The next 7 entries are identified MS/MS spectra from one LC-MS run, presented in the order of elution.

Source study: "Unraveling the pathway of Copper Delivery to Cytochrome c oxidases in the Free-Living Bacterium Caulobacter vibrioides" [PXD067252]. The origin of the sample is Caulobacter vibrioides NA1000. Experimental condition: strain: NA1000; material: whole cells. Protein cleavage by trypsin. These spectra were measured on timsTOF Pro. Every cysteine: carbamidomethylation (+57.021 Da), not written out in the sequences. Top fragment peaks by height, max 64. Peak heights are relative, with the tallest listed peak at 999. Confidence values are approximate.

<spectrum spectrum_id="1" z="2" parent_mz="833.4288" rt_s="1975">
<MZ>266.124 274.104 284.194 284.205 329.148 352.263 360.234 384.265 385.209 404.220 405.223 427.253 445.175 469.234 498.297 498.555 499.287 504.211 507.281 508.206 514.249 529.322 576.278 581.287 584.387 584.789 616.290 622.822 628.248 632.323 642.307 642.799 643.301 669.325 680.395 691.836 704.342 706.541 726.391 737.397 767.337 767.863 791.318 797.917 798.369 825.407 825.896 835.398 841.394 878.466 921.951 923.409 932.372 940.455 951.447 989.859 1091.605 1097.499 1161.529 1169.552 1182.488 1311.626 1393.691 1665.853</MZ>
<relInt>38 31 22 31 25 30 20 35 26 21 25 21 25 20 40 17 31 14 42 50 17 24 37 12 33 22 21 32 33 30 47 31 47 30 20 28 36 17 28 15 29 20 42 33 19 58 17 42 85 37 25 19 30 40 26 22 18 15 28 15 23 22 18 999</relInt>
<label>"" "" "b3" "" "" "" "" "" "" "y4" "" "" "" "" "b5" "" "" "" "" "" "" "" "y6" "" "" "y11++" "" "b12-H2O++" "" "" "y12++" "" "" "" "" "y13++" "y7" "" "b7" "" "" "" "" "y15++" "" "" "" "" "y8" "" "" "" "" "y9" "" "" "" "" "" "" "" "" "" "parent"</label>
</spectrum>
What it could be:
#1 ALVVDLDVHQGDGTAR | almost certain, 99%
Intensity explained: 52%
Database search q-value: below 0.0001

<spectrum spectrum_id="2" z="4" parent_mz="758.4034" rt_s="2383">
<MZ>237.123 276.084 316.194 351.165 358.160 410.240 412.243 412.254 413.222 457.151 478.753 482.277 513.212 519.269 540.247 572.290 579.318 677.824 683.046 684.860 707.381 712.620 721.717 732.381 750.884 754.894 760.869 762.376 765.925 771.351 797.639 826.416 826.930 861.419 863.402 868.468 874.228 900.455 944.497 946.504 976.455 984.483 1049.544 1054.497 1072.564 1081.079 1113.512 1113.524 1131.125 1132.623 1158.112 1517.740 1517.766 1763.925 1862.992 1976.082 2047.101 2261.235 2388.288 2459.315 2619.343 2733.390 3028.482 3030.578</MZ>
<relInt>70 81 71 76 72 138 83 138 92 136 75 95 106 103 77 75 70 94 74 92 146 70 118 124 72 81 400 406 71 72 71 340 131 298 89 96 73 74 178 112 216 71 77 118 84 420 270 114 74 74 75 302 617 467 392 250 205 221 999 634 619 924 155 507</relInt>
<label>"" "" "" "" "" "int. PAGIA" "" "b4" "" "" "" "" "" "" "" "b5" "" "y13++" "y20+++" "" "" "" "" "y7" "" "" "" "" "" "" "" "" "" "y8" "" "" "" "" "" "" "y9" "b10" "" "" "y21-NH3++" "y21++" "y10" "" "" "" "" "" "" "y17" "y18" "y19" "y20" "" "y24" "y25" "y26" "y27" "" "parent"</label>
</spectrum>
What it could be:
#1 LALNCAGAVNALVLKPAGIAHDEGAAQVMR | highly likely, 90%
Intensity explained: 55%
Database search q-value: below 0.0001

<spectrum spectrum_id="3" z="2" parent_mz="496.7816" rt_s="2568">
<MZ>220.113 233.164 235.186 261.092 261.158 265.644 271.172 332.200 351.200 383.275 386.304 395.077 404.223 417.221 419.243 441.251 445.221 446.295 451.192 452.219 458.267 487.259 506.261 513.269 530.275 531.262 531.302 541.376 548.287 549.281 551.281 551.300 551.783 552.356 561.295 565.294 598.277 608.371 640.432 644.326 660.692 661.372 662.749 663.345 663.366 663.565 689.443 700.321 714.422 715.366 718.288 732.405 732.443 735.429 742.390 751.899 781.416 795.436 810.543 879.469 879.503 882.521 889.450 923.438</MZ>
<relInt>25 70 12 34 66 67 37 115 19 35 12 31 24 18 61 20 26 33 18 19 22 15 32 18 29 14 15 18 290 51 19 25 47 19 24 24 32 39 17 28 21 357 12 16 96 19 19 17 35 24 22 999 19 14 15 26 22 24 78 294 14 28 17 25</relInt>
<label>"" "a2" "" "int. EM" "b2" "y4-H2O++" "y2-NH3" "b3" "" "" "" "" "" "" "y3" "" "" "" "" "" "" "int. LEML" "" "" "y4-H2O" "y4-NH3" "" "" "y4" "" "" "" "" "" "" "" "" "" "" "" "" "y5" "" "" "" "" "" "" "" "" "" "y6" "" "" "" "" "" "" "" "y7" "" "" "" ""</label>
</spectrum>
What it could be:
#1 LFALEMLR | almost certain, 99%
Intensity explained: 66%
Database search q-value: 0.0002

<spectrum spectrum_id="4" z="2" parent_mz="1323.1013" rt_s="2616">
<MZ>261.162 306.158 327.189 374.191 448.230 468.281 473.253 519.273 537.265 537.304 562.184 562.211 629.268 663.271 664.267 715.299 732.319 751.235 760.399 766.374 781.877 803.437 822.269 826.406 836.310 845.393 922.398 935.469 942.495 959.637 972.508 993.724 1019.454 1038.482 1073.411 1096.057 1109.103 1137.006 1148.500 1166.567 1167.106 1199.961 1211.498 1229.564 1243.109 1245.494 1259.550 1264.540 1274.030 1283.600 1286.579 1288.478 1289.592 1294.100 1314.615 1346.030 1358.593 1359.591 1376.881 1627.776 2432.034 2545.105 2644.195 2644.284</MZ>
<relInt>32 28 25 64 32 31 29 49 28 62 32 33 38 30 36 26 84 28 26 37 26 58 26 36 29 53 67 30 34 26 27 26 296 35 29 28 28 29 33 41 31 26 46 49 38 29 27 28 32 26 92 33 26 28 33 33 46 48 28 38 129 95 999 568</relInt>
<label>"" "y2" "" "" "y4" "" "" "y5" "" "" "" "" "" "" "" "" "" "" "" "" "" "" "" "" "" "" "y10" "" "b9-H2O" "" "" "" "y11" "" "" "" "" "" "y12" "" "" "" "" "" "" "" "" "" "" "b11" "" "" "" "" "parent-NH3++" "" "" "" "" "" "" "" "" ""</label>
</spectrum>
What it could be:
#1 LTTMELIASYCLTEPGSGSDAAAMR | highly likely, 90%
Intensity explained: 14%
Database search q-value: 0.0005

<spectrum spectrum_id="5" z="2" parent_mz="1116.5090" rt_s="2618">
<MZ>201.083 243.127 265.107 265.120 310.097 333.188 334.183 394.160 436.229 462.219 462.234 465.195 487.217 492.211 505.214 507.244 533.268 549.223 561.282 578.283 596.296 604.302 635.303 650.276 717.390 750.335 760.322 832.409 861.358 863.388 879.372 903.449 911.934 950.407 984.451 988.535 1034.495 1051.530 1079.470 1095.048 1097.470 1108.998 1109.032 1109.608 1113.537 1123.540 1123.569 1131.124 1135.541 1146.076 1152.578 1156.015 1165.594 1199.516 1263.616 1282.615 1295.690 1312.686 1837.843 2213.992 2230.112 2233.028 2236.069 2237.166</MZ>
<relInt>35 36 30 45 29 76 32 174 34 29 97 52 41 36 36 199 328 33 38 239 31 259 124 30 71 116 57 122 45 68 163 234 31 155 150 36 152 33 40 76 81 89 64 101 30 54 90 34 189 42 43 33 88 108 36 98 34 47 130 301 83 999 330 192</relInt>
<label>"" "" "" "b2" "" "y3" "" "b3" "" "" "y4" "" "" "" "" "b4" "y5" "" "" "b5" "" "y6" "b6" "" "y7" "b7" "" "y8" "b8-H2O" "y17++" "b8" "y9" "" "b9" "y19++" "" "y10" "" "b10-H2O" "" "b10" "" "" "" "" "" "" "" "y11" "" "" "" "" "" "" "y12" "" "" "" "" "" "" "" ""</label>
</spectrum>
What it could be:
#1 TYELAGDEAFTMADLAAEASR | almost certain, 99%
Intensity explained: 47%
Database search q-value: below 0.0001

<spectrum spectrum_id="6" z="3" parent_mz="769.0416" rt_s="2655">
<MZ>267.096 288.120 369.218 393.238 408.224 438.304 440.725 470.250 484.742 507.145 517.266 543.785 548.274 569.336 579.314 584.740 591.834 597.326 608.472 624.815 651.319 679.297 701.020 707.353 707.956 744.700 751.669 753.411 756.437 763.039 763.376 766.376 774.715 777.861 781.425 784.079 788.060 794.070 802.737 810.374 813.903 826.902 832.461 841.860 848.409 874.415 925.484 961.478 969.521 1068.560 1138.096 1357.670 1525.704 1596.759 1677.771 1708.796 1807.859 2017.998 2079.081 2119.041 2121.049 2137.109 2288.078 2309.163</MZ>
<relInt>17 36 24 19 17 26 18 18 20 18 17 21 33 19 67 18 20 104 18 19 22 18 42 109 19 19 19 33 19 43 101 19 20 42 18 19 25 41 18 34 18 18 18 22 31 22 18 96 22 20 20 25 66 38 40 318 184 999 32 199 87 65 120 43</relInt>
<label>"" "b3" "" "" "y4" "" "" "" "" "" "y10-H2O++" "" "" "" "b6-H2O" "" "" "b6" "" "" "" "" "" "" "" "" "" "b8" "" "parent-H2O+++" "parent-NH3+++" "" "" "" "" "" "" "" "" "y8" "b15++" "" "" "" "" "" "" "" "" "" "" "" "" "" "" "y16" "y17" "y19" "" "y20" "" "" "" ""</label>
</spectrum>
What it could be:
#1 GETPLVGVCFGHQIMAEAFGGK | highly likely, 90%
Intensity explained: 58%
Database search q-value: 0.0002

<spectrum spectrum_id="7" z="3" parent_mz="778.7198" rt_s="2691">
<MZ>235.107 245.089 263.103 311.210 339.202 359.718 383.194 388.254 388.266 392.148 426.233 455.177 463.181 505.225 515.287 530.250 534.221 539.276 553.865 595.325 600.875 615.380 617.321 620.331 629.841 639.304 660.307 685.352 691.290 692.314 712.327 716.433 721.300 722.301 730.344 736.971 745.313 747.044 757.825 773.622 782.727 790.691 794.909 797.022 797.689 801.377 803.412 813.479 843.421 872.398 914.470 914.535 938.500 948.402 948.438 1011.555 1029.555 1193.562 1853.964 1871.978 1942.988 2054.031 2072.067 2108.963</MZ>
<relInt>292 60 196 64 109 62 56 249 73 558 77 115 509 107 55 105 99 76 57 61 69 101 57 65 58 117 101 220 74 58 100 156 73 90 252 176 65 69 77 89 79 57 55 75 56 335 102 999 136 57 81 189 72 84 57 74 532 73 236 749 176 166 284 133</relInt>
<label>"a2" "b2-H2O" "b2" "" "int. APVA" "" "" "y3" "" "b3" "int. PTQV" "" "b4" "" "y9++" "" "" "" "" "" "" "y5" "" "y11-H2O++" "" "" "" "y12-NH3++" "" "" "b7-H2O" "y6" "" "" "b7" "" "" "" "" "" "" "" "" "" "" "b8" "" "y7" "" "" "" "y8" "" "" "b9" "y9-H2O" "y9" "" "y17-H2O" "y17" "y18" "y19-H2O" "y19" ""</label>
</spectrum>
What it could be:
#1 DFEAPVAAFEDIDTPTQVIQK | almost certain, 99%
Intensity explained: 69%
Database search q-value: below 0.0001